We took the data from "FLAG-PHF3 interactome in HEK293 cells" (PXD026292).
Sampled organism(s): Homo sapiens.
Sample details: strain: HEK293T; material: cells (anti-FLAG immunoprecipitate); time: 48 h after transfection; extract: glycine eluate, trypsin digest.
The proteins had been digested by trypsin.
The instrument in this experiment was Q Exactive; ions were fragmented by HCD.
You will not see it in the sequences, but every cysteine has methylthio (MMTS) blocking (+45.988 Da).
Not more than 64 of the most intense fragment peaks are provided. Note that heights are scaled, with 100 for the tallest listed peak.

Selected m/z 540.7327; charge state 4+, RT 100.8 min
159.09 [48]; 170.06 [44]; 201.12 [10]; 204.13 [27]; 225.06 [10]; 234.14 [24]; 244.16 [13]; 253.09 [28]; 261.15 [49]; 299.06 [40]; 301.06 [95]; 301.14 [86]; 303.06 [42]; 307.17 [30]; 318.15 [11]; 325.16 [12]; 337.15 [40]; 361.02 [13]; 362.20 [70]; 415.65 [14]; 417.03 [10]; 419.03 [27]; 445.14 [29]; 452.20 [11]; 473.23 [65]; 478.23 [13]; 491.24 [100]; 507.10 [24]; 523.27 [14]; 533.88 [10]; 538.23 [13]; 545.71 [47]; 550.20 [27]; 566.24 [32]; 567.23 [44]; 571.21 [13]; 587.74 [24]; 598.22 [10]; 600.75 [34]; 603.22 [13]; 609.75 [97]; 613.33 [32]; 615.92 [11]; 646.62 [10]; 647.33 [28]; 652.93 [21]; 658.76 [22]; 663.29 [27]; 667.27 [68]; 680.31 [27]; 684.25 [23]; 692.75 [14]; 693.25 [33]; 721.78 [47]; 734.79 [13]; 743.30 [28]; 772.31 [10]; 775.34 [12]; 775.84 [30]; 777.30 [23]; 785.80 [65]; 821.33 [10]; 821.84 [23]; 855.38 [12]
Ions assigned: none
Likeliest peptide: none found